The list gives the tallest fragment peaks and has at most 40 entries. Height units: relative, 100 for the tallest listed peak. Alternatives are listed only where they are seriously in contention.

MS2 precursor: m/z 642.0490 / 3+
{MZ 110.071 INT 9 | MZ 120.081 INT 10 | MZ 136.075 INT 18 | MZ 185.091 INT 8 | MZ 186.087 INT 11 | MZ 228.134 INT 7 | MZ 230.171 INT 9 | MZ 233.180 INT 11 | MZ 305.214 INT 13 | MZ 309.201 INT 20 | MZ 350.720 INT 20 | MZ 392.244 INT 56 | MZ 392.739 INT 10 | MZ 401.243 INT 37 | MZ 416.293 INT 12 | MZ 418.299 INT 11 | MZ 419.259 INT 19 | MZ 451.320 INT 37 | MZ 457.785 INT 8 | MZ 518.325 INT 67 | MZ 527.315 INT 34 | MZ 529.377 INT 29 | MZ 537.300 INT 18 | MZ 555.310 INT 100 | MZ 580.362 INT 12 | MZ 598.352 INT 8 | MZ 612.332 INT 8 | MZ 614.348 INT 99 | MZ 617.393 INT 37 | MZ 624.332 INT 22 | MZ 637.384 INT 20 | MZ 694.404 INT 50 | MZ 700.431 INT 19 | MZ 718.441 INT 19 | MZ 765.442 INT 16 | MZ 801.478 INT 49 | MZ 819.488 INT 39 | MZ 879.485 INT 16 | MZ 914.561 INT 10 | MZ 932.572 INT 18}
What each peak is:
ion	m/z
y1	451.320
y2	580.362
y3	637.384
y4	694.404
y5	765.442
y6	879.485
b1	419.259
b2	518.325
b3	617.393
b4	718.441
b5	819.488
b6	932.572
b4-18	700.431
b5-18	801.478
b6-18	914.561
internal NA	186.087
internal LN	228.134
intact tag	305.214
Proposed peptide: [+304.2071]-NVVTTLLNAGGEK[+304.2071] (almost certain, 99%)
Chemical formula: C72[13C]14H148N18[15N]4O26
Cleavages seen: 12 of 12
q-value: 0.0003
Taxon: Homo sapiens
Precursor neutral mass: 1923.125 Da

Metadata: Species: Homo sapiens. Recorded for this sample: material: cells. The sample was digested using trypsin. Fragment ions were generated by HCD.